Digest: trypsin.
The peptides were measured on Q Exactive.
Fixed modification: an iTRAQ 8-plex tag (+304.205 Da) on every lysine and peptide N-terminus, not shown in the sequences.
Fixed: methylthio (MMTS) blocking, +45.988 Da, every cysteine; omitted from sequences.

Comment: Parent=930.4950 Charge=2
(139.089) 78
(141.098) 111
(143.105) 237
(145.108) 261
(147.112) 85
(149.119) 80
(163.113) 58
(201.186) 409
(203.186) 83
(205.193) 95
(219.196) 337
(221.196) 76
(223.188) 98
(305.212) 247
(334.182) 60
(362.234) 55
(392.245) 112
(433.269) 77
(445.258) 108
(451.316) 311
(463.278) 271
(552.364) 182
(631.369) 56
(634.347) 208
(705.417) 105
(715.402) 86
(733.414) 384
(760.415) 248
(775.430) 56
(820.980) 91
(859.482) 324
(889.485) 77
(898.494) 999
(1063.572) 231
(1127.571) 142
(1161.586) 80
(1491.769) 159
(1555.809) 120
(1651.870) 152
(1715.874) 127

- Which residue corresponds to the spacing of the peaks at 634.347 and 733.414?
  That is a gap of 99.067, so it matches valine (V) (residue mass 99.068).

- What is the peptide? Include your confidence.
  - GNASVPAMEM[Oxidation]TK (95%)

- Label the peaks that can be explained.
  451.316	y1
552.364	y2
1127.571	y7
362.234	b1
634.347	b4
733.414	b5
1161.586	b9
1063.572	y7-CH4SO
715.402	b5-H2O
705.417	a5
898.494	precursor-CH4SO^2
305.212	intact tag

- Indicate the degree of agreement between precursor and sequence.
  Computed m/z 930.4944, giving +0.7 ppm error.